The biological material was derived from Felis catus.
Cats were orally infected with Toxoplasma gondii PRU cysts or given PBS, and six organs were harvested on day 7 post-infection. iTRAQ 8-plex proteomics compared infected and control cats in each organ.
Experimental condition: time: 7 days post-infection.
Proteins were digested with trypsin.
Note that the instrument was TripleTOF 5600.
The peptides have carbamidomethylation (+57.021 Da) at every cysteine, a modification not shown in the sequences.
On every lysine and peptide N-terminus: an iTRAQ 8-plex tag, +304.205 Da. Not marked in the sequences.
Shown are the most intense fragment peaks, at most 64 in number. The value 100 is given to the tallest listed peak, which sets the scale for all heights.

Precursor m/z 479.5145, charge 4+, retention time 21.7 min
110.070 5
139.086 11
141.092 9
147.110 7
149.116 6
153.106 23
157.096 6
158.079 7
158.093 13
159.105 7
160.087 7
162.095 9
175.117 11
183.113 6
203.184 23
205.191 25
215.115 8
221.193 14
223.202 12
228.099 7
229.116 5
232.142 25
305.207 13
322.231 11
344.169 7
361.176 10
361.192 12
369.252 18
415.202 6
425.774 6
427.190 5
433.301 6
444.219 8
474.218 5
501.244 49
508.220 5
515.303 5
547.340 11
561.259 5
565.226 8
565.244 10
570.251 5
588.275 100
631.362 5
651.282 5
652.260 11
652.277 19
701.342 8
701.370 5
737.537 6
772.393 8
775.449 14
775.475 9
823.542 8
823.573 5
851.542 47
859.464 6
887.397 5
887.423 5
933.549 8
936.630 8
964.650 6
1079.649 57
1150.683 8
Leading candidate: KNIDALSGM[+15.9949]EGR, 99%
Modified residues: oxidation on M9 | Calculated mass: 1914.0454 Da | Intensity explained: 49% | Bonds covered: 9 of 11 | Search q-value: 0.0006 | Measured neutral mass: 1914.029 Da
Ions assigned: 158.09 = y1-NH3, 175.12 = y1, 215.12 = y2-NH3, 232.14 = y2, 444.22 = y4-CH4SO, 501.24 = y5-CH4SO, 508.22 = y4, 565.24 = y5, 588.28 = y6-CH4SO, 652.28 = y6, 772.39 = y8-CH4SO, 823.57 = a2, 851.54 = b2, 887.42 = y9-CH4SO, 936.63 = a3, 964.65 = b3, 1079.65 = b4, 1150.68 = b5